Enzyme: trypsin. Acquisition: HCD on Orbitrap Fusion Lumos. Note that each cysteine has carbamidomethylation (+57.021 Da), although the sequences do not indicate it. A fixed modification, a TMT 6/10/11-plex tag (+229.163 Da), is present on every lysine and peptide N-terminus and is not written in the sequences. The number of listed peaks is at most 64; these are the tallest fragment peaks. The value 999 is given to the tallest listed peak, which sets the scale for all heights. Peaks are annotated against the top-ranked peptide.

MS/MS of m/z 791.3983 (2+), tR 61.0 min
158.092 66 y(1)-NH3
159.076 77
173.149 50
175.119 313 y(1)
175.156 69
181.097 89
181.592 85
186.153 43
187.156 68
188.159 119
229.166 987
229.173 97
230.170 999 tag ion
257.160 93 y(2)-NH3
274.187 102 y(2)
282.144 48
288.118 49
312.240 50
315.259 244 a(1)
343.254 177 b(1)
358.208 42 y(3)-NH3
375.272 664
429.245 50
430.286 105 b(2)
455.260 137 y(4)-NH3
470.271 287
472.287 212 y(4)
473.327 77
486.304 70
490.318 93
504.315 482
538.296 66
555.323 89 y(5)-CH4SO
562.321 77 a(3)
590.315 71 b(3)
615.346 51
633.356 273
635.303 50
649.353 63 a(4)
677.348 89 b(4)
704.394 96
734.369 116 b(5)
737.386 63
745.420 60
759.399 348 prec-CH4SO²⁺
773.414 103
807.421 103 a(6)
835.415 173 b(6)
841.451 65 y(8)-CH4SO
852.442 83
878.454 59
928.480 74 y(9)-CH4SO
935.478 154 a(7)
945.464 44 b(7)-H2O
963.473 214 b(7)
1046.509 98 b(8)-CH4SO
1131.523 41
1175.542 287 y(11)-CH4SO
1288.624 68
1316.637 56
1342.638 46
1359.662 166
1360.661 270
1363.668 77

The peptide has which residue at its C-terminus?
Arginine (R)

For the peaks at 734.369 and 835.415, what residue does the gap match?
Observed difference: 101.046. Matching residue: threonine (T). Residue mass: 101.048.

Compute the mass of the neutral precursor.
The m/z less the proton mass (1.00728), all multiplied by 2, is 1580.782 Da.

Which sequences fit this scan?
1. ISCSGTQM[+15.9949]PTVR (0.99)